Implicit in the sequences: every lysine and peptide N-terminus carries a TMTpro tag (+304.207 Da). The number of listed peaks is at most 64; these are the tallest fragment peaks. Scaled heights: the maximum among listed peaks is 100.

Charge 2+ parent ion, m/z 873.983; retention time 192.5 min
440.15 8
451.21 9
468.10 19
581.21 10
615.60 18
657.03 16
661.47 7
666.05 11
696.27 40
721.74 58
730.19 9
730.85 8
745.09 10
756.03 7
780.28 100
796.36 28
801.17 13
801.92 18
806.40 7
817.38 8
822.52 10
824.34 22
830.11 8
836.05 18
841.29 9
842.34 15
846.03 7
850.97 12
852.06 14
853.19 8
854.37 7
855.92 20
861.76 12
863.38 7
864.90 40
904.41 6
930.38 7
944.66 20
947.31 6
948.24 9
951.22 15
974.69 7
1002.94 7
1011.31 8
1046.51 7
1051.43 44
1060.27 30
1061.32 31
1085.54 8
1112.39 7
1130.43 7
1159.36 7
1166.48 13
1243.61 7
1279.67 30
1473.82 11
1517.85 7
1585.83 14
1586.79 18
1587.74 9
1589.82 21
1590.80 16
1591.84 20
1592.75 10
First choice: YLDFSSIITEVR
Match confidence: secure, 99%
PTMs: only the fixed ones; Molecular formula: C74[13C]7H128N16[15N]2O24; Explained intensity: 26%; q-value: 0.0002; Measured neutral mass: 1745.951 Da
Annotated peaks: y6+ = 730.19; y7+ +S = 817.38; y8+ +S = 904.41; y9+ +F = 1051.43; y10+ +D = 1166.48; y11+ +L = 1279.67; b1+ +Y = 468.10; b2+ +L = 581.21; b3+ +D = 696.27; b5+ +FS = 930.38; b7+ +SI = 1130.43; b8+ +I = 1243.61; b10+ +TE = 1473.82; b7-H2O+ = 1112.39; a1+ = 440.15; parent-H2O++ = 864.90

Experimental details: Source organism: Mus musculus. Conditions of this sample: strain: E14 embryonic stem cells, DPY30-mAID; material: cells; extract: immunoprecipitate; mixed conditions: vehicle (DMSO) 0 h and auxin 8 h; anti-RNA polymerase II and IgG control pull-downs. Proteolytic enzyme: trypsin. For these measurements the instrument was Orbitrap Fusion Lumos and fragmentation was done by CID. Expect fragment mass errors of up to 0.5 m/z.